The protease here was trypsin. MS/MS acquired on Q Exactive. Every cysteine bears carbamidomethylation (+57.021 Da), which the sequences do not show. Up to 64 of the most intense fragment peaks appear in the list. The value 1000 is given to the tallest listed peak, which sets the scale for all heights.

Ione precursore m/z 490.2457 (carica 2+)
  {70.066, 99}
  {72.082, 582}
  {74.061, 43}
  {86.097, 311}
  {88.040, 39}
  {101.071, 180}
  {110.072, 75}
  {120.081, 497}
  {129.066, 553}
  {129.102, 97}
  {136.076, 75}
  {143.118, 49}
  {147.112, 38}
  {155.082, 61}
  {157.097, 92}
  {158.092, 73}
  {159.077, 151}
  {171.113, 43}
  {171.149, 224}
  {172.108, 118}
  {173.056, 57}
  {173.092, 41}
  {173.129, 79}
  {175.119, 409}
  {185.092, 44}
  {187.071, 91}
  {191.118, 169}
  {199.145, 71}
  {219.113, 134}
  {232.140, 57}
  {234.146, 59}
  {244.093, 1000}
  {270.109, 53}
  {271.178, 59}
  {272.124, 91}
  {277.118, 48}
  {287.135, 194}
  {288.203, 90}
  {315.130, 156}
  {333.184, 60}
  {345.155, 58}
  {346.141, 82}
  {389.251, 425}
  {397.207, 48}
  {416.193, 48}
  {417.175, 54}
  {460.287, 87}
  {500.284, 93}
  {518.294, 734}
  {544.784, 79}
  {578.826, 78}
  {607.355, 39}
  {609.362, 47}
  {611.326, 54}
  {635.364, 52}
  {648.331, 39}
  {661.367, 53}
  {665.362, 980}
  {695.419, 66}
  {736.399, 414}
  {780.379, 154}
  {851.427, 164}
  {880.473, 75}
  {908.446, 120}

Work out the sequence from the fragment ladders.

Precursor neutral mass is 978.477 Da (m/z 490.2457, charge state 2+).

y ladder as read from the C-terminus, with water plus a proton (19.018) as the base:
y1 175.119: +156.101 = R
y2 288.203: +113.084 = L/I
y3 389.251: +101.048 = T
y4 518.294: +129.043 = E
y5 665.362: +147.068 = F
y6 736.399: +71.037 = A
y7 851.427: +115.028 = D
y8 908.446: +57.019 = G
The last y ion falls 71.04 short of MH+, which corresponds to A

b series (read from the N-terminus; start 1.007, a proton):
b(n) 129.066: +128.059 = perhaps Q, or A + G (order unknown)
b(n) 244.093: +115.027 = D
b(n) 315.130: +71.037 = A

AGDAFETLR is the matched peptide, and its calculated mass is 978.477 Da. The steps do not tell L from I, so the letters chosen there are not shown by the ladders.

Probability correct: 99%
Peak labels: 244.093: b3, 665.362: y5, 518.294: y4, 129.066: b2, 120.081: Imm-F, 389.251: y3, 736.399: y6, 175.119: y1, 86.097: Imm-L/I, 287.135: a4, 101.071: a2, 191.118: int AF-CO, 851.427: y7, 315.130: b4, 159.077: int DA-CO, 219.113: int AF, 908.446: y8, 500.284: y4-H2O, 187.071: int DA, 288.203: y2, 158.092: y1-NH3, 333.184: y5++, 271.178: y2-NH3, 173.056: int GD, 277.118: int FE, 74.061: Imm-T, 648.331: y5-NH3, 88.040: Imm-D
Further peaks fit a co-eluting peptide: VGDVVLYSK, charge 2, m/z 490.28; its peaks: 147.112: y1, 157.097: b2, 234.146: y2, 272.124: b3, 397.207: y3, 609.362: y5, 880.473: y8